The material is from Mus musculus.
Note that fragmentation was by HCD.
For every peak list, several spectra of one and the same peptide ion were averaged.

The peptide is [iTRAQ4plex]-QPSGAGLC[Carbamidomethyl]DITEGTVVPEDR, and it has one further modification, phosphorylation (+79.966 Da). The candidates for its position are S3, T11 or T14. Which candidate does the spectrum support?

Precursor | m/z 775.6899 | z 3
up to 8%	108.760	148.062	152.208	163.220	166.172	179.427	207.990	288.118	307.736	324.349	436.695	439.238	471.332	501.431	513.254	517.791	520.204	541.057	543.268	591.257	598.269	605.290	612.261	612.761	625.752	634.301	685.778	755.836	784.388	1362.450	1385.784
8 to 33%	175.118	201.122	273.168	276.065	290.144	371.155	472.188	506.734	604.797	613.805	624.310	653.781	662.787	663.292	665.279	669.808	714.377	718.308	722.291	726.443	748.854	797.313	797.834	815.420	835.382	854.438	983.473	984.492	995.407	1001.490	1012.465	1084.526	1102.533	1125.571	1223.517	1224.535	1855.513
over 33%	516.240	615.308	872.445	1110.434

The assignment to S3 agrees with b(7) at 835.382, b(9) at 1110.434 and b(10) at 1223.517, while the assignment to T11 does not. For b(7) at 835.382, y(8) at 872.445 and b(9) at 1110.434, S3 gives a match and placement on T14 gives none. S3 is the site: [iTRAQ4plex]-QPS[Phospho]GAGLC[Carbamidomethyl]DITEGTVVPEDR.

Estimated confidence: 99%
Marked peaks: 175.118 y(1) | 201.122 internal-TV | 273.168 b(1) | 276.065 internal-C[Carbamidomethyl]D | 288.118 internal-TEG | 290.144 y(2) | 439.238 b(3)-H3PO4 | 516.240 y(4) | 615.308 y(5) | 665.279 b(5) | 714.377 y(6) | 722.291 b(6) | 815.420 y(7) | 835.382 b(7) | 854.438 y(8)-H2O | 872.445 y(8) | 983.473 y(9)-H2O | 984.492 y(9)-H2O M+1 | 995.407 b(8) | 1001.490 y(9) | 1012.465 b(9)-H3PO4 | 1084.526 y(10)-H2O | 1102.533 y(10) | 1110.434 b(9) | 1223.517 b(10) | 1224.535 b(10) M+1